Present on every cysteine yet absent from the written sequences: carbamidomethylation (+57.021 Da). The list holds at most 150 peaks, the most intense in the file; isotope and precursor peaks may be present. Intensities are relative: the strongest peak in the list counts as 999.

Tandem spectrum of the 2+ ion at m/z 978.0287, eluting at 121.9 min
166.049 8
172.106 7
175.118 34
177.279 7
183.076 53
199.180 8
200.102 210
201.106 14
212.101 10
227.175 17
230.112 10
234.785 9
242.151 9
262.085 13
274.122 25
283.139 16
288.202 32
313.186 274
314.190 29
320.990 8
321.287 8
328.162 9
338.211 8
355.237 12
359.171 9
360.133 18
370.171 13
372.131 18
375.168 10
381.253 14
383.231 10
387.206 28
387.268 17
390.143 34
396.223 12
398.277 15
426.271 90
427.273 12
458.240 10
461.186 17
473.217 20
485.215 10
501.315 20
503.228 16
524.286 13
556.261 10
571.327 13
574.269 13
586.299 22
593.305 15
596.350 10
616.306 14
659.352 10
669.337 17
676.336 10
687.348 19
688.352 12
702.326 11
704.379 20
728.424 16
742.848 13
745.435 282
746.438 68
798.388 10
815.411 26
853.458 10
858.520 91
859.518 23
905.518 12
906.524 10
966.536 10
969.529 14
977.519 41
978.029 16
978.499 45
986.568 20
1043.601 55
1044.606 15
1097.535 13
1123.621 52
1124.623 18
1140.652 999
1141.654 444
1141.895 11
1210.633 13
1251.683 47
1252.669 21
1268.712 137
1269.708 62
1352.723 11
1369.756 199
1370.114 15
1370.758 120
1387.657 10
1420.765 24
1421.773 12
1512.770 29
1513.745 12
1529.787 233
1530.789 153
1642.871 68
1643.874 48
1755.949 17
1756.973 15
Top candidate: AQLLCTQPGQLPFNVIR (high, 99%)
Chemical formula: C87H143N25O24S
Precursor mass error: -1.5 ppm
Intensity explained: 89%
Bond coverage: 14 of 16
Protein match: Semaphorin-4A (SEMA4A, Q9H3S1)
Position in protein: 289-305
Taxon: Homo sapiens
Measured neutral mass: 1954.043 Da
Residues whose order the peaks leave open: A1-Q2, P12-F13
What each peak is: 172.106 [a2]; 175.118 [y1]; 183.076 [b2-NH3]; 199.180 [int LL-CO]; 200.102 [b2]; 201.106 [b2 13C]; 212.101 [int TQ-H2O]; 227.175 [int LL]; 230.112 [int TQ]; 242.151 [int QL]; 262.085 [int CT]; 274.122 [int LC]; 283.139 [int QPG]; 288.202 [y2]; 313.186 [b3]; 314.190 [b3 13C]; 359.171 [int PFN]; 372.131 [int CTQ-H2O]; 375.168 [int LCT]; 387.206 [int LLC]; 387.268 [y3]; 390.143 [int CTQ]; 396.223 [int PGQL]; 398.277 [a4]; 426.271 [b4]; 427.273 [b4 13C]; 458.240 [int PFNV]; 501.315 [y4]; 503.228 [int LCTQ]; 571.327 [int PFNVI]; 586.299 [b5]; 659.352 [a6]; 669.337 [b6-H2O]; 687.348 [b6]; 688.352 [b6 13C]; 745.435 [y6]; 746.438 [y6 13C]; 798.388 [b7-NH3]; 815.411 [b7]; 858.520 [y7]; 859.518 [y7 13C]; 969.529 [parent-NH3++]; 978.029 [parent++]; 986.568 [y8]; 1043.601 [y9]; 1044.606 [y9 13C]; 1097.535 [b10]; 1123.621 [y10-NH3]; 1124.623 [y10-NH3 13C]; 1140.652 [y10]; 1141.654 [y10 13C]; 1210.633 [b11]; 1251.683 [y11-NH3]; 1268.712 [y11]; 1269.708 [y11 13C]; 1352.723 [y12-NH3]; 1369.756 [y12]; 1370.758 [y12 13C]; 1512.770 [y13-NH3]; 1529.787 [y13]; 1530.789 [y13 13C]; 1642.871 [y14]; 1643.874 [y14 13C]; 1755.949 [y15]

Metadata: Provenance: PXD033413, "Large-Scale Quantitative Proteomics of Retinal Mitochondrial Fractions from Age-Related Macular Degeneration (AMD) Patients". The sample comes from Homo sapiens. The sample: material: retinal pigment epithelium, organelle-enriched fraction; clinical group: no AMD (Minnesota Grading System stage 1). The proteins were cleaved with trypsin. MS instrument: Orbitrap Fusion Lumos.